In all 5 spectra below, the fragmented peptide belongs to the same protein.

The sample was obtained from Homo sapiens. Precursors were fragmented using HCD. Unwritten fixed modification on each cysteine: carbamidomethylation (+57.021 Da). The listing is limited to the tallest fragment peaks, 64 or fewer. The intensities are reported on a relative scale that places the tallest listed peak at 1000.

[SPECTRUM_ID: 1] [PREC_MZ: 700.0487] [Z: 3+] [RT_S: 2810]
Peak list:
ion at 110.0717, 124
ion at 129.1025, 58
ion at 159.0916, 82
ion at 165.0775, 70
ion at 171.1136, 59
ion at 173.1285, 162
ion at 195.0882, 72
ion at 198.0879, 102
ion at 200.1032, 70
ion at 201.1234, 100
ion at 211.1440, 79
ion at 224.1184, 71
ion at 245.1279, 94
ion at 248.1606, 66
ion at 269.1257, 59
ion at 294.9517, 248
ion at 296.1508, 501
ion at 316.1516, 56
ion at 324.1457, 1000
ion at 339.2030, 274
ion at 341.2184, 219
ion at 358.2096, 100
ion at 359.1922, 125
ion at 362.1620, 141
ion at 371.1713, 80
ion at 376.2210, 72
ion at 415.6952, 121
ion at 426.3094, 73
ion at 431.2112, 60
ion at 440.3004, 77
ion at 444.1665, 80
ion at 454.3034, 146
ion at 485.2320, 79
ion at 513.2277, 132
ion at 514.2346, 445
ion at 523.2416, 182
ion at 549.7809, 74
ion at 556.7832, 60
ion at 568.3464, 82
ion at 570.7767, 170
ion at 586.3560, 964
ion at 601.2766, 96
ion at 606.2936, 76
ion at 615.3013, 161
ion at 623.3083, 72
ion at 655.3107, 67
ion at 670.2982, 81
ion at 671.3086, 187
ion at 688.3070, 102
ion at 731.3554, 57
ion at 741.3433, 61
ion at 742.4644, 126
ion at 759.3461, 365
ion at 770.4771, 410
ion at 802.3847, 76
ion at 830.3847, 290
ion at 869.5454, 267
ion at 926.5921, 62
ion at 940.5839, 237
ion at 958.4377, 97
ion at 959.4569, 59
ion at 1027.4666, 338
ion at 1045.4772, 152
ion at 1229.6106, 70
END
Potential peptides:
- RMPSESAAQSLAVALPLQTK, almost certain
Fragment ions: {"129.10": "y1-H2O", "171.11": "AV internal", "173.13": "SL-CO internal", "200.10": "AQ internal", "201.12": "SL internal", "211.14": "LP internal", "248.16": "y2", "339.20": "PLQ internal", "341.22": "y6-H2O^2", "358.21": "y3-H2O", "359.19": "y3-NH3", "371.17": "b7-H2O^2", "376.22": "y3", "415.70": "b8^2", "514.23": "b10-H2O^2", "523.24": "b10^2", "568.35": "y5-H2O", "570.78": "b11-H2O^2", "586.36": "y5", "601.28": "b5", "606.29": "b12-H2O^2", "615.30": "b12^2", "670.30": "b6-H2O", "688.31": "b6", "731.36": "a7", "759.35": "b7", "770.48": "y7", "802.38": "a8", "830.38": "b8", "869.55": "y8", "940.58": "y9", "958.44": "b9", "1027.47": "b10-H2O", "1045.48": "b10"}

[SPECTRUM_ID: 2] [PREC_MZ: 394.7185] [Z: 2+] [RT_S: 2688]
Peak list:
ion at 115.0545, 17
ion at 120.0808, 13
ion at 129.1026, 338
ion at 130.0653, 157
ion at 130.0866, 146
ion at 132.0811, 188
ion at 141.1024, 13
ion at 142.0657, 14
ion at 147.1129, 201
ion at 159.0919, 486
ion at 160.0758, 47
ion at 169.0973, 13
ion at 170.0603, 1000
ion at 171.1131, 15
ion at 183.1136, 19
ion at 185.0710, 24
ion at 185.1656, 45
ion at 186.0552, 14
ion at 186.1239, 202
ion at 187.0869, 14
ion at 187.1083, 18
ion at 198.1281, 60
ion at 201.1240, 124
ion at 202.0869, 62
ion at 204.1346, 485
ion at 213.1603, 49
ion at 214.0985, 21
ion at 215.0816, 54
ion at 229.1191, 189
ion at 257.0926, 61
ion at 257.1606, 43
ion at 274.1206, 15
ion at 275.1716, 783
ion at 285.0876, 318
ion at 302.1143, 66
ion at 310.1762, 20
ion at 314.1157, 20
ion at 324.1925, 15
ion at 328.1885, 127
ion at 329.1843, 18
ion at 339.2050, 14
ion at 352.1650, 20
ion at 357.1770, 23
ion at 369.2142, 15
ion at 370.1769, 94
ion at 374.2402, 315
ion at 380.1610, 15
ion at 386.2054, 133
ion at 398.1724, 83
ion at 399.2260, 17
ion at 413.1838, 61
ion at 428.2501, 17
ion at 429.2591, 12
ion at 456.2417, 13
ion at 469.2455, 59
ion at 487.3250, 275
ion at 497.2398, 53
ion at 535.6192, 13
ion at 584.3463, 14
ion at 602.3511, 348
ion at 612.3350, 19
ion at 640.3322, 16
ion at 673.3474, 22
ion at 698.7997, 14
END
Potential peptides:
- WDLVAGK, almost certain
Fragment ions: {"129.10": "y1-H2O", "130.09": "y1-NH3", "147.11": "y1", "159.09": "immonium W", "171.11": "VA internal", "185.17": "LV-CO internal", "186.12": "y2-H2O", "187.11": "y2-NH3", "201.12": "DL-CO internal", "204.13": "y2", "213.16": "LV internal", "229.12": "DL internal", "257.16": "y3-H2O", "274.12": "a2", "275.17": "y3", "302.11": "b2", "328.19": "DLV internal", "374.24": "y4", "386.21": "precursor-NH3^2", "399.23": "DLVA internal", "487.33": "y5", "584.35": "y6-H2O", "602.35": "y6"}

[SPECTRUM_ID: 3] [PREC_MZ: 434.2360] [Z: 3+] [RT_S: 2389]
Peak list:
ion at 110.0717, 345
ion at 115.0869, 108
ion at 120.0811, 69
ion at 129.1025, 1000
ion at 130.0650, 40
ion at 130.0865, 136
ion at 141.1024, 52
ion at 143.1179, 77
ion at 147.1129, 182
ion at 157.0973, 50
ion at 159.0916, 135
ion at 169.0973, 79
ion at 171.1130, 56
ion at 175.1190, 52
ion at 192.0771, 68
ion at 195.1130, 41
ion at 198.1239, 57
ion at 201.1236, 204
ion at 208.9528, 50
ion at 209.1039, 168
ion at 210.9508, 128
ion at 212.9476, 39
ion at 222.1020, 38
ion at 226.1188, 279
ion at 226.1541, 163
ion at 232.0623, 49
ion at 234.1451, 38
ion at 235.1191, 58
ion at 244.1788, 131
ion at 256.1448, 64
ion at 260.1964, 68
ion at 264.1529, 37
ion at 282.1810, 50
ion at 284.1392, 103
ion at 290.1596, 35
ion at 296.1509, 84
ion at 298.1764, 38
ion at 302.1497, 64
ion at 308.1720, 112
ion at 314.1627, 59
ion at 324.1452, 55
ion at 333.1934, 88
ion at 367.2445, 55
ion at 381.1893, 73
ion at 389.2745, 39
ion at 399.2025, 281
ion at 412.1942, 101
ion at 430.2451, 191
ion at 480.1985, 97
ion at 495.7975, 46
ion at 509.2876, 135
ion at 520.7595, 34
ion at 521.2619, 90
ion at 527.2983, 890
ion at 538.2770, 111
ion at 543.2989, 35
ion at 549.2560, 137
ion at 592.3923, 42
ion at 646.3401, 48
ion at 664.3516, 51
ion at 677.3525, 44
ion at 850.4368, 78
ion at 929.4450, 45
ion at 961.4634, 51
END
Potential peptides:
- PKPQWHPPWK, almost certain
Fragment ions: {"110.07": "immonium H", "129.10": "y1-H2O", "130.09": "y1-NH3", "147.11": "y1", "159.09": "immonium W", "226.15": "b2", "264.15": "y4^2", "333.19": "y2", "381.19": "PPW internal", "430.25": "y3", "509.29": "y4-H2O", "527.30": "y4", "538.28": "y8^2", "549.26": "PQWH internal", "664.35": "y5", "850.44": "y6", "961.46": "y7-NH3"}

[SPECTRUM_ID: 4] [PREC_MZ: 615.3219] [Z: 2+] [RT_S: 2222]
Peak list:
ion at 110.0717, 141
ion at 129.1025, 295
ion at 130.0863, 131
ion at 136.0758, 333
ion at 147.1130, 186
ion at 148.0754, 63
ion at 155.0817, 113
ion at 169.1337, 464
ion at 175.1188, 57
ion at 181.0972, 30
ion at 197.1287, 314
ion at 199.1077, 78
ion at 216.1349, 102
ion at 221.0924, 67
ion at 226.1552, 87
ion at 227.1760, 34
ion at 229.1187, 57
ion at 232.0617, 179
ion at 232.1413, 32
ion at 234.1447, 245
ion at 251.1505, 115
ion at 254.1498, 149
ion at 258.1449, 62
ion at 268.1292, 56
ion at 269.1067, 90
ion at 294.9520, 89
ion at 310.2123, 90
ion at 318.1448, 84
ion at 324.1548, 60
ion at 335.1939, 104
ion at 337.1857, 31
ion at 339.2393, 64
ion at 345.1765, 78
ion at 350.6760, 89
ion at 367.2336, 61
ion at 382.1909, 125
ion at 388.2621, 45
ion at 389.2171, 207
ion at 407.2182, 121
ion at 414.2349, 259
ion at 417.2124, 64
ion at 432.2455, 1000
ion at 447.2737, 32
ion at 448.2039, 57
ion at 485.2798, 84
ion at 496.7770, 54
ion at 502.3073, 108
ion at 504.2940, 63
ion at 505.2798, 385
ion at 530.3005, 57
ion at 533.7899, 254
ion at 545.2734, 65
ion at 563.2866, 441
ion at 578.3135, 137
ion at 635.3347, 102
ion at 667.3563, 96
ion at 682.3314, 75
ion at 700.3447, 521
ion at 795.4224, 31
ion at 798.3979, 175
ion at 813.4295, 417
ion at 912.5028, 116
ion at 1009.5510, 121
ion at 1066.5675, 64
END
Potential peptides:
- YGPVLHMPTSK, almost certain
Fragment ions: {"110.07": "immonium H", "129.10": "y1-H2O", "130.09": "y1-NH3", "136.08": "immonium Y", "147.11": "y1", "155.08": "GP internal", "169.13": "PV-CO internal", "181.10": "PT-H2O internal", "197.13": "PV internal", "199.11": "PT internal", "216.13": "y2-H2O", "221.09": "b2", "234.14": "y2", "251.15": "LH internal", "254.15": "GPV internal", "269.11": "HM internal", "310.21": "PVL internal", "318.14": "b3", "335.19": "y3", "350.68": "y6^2", "367.23": "GPVL internal", "382.19": "LHM internal", "389.22": "a4", "407.22": "y7^2", "414.23": "y4-H2O", "417.21": "b4", "432.25": "y4", "447.27": "PVLH internal", "505.28": "y9^2", "530.30": "b5", "533.79": "y10^2", "545.27": "y5-H2O", "563.29": "y5", "578.31": "PVLHM internal", "667.36": "b6", "682.33": "y6-H2O", "700.34": "y6", "795.42": "y7-H2O", "798.40": "b7", "813.43": "y7", "912.50": "y8", "1009.55": "y9", "1066.57": "y10"}

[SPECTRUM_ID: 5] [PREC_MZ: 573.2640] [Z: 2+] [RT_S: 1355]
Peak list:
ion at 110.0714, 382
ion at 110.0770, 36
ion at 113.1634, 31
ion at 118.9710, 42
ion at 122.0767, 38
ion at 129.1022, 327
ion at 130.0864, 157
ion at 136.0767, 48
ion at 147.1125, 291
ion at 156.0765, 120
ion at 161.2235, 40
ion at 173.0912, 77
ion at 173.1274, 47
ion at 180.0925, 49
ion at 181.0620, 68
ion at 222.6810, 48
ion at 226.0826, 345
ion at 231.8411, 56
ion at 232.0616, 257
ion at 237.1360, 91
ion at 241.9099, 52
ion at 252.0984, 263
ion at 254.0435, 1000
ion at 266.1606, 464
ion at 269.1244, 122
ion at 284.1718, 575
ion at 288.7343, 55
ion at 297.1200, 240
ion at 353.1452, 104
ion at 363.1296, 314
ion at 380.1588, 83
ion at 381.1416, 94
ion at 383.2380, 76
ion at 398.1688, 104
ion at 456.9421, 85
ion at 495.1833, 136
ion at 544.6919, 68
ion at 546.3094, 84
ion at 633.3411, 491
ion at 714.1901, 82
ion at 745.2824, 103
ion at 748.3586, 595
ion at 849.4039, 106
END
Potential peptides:
- (pyro)-QNATDSYVHK, almost certain
Fragment ions: {"110.07": "immonium H", "129.10": "y1-H2O", "130.09": "y1-NH3", "136.08": "immonium Y", "147.11": "y1", "173.09": "AT internal", "226.08": "b2", "237.14": "VH internal", "266.16": "y2-H2O", "269.12": "a3", "284.17": "y2", "297.12": "b3", "380.16": "b4-H2O", "381.14": "b4-NH3", "383.24": "y3", "398.17": "b4", "495.18": "b5-H2O", "546.31": "y4", "633.34": "y5", "745.28": "b7-H2O", "748.36": "y6", "849.40": "y7"}

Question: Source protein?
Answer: Pleiotropic regulator 1 (PLRG1, O43660).

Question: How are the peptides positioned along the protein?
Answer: YGPVLHMPTSK (52-62), QNATDSYVHK (71-80), RMPSESAAQSLAVALPLQTK (116-135), PKPQWHPPWK (186-195), WDLVAGK (357-363).

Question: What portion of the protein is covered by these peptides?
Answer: 58 of 514 residues (11%).